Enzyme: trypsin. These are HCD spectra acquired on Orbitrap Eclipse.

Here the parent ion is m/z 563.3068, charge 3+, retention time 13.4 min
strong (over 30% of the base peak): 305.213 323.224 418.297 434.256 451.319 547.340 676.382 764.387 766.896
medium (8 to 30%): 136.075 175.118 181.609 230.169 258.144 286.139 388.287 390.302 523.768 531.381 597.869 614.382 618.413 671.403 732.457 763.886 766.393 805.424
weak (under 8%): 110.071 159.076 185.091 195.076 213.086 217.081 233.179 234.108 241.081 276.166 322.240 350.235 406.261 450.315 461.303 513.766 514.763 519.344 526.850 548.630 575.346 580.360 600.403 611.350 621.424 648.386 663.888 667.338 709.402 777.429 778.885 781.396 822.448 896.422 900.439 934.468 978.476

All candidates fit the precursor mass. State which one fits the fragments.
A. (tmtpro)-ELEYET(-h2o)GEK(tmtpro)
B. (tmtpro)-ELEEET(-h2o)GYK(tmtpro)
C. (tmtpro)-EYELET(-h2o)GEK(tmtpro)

Candidate B, (tmtpro)-ELEEET(-h2o)GYK(tmtpro). Per candidate, the matched b and y ions number 5 for A, 8 for B and 3 for C.

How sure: 85%
Assignments: 451.319 is y1, 614.382 is y2, 671.403 is y3, 434.256 is b1, 547.340 is b2, 676.382 is b3, 805.424 is b4, 934.468 is b5, 406.261 is a1, 519.344 is a2, 648.386 is a3, 777.429 is a4, 136.075 is immonium Y, 305.213 is cleaved tag